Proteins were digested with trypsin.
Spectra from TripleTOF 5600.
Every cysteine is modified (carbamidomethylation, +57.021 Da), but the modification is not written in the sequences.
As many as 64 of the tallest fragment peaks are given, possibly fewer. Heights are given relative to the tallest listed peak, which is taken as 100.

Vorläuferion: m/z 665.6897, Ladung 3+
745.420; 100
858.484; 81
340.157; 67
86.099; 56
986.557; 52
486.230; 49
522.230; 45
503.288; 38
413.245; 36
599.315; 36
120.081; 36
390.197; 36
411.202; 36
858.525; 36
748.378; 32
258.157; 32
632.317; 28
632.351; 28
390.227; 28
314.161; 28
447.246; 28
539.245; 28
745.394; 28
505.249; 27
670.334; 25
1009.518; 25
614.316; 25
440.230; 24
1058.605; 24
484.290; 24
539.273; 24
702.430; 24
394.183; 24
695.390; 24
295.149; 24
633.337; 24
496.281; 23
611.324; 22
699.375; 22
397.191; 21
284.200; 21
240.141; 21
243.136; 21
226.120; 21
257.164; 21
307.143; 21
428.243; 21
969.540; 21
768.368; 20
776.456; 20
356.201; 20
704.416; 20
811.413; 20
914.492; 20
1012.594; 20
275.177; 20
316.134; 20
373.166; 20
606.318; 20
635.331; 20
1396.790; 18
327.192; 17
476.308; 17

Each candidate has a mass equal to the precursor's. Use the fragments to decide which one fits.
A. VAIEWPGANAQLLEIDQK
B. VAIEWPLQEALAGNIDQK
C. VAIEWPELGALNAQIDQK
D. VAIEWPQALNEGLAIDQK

A

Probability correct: 0.99
Fragment annotation: 86.099 [Imm-L/I]; 226.120 [internal-PGA]; 243.136 [y4-H2O++]; 257.164 [y2-H2O+]; 275.177 [y2+]; 284.200 [b3+]; 373.166 [y3-NH3+]; 390.197 [y3+]; 411.202 [internal-PGANA]; 413.245 [b4+]; 503.288 [y4+]; 599.315 [b5+]; 614.316 [y5-H2O+]; 632.317 [y5+]; 745.420 [y6+]; 858.484 [y7+]; 969.540 [y8-NH3+]; 986.557 [y8+]; 1009.518 [b10+]